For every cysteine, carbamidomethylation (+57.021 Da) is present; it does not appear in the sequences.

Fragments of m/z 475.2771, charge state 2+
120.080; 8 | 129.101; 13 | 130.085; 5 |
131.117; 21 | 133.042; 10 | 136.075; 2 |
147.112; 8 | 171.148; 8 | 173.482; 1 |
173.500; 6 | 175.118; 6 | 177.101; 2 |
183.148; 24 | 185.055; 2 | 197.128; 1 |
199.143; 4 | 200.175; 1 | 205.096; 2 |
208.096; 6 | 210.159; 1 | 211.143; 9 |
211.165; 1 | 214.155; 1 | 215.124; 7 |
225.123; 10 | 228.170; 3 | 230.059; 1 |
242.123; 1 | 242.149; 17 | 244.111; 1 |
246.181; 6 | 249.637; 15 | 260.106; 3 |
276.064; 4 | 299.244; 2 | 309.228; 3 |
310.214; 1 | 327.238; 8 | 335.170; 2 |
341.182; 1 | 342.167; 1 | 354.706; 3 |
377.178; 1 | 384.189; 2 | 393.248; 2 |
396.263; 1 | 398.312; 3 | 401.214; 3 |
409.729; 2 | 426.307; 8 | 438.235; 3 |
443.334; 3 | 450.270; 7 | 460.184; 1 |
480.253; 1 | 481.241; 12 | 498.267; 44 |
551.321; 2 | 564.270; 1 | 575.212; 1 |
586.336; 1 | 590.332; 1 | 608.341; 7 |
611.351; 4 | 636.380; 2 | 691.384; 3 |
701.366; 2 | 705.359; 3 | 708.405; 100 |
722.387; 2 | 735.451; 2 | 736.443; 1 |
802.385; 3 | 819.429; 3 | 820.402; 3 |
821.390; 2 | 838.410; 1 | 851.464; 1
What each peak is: 175.118 (y1), 183.148 (int(PL-CO)), 211.143 (int(PL)), 214.155 (a2), 225.123 (b2-NH3), 242.149 (b2), 249.637 (y4++), 354.706 (y6++), 384.189 (y3-NH3), 401.214 (y3), 409.729 (y7-H2O++), 480.253 (y4-H2O), 481.241 (y4-NH3), 498.267 (y4), 611.351 (y5), 691.384 (y6-NH3), 708.405 (y6), 819.429 (y7-NH3)
Proposed sequence: LQPLPPER
Reliability: very strong
Mods: none
Bonds covered: 5 of 7
Probable second peptide in the scan: KVVVCDNGTGFVK [z=3] - 147.112 (y1), 228.170 (b2), 246.181 (y2), 327.238 (b3), 393.248 (y3), 426.307 (b4), 450.270 (y4), 551.321 (y5), 586.336 (b5), 608.341 (y6), 701.366 (b6), 722.387 (y7)

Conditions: Source species: Mus musculus. Proteins were cut into peptides with trypsin. Setup: Orbitrap Fusion Lumos, HCD.